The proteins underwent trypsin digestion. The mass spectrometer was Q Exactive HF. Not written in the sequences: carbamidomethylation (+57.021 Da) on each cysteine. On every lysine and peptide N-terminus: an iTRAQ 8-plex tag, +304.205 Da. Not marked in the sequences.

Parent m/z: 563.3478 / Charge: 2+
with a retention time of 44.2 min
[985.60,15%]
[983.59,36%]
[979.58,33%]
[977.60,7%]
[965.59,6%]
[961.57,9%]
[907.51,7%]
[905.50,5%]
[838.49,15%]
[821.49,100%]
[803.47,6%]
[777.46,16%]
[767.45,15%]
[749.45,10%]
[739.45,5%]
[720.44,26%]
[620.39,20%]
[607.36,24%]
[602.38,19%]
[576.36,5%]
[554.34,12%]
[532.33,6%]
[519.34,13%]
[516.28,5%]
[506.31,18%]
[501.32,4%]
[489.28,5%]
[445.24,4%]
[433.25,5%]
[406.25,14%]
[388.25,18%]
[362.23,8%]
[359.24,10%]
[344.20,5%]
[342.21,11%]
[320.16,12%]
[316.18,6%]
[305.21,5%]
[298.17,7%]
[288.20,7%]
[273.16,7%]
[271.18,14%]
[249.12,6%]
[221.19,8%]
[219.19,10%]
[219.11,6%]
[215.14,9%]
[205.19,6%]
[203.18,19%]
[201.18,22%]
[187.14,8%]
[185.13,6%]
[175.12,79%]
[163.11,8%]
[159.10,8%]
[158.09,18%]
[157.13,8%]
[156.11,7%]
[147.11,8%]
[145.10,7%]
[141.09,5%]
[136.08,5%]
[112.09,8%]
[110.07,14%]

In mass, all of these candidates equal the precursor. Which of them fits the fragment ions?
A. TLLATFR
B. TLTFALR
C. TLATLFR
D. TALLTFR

B

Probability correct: 99%
Assigned peaks: 112.09 [immonium R-NH3], 158.09 [y1-NH3], 175.12 [y1], 271.18 [y2-NH3], 288.20 [y2], 320.16 [internal-TFA], 342.21 [y3-NH3], 359.24 [y3], 406.25 [b1], 433.25 [internal-LTFA], 489.28 [y4-NH3], 501.32 [b2-H2O], 506.31 [y4], 519.34 [b2], 554.34 [precursor-H2O^2], 602.38 [b3-H2O], 607.36 [y5], 620.39 [b3], 720.44 [y6], 749.45 [b4-H2O], 767.45 [b4], 838.49 [b5]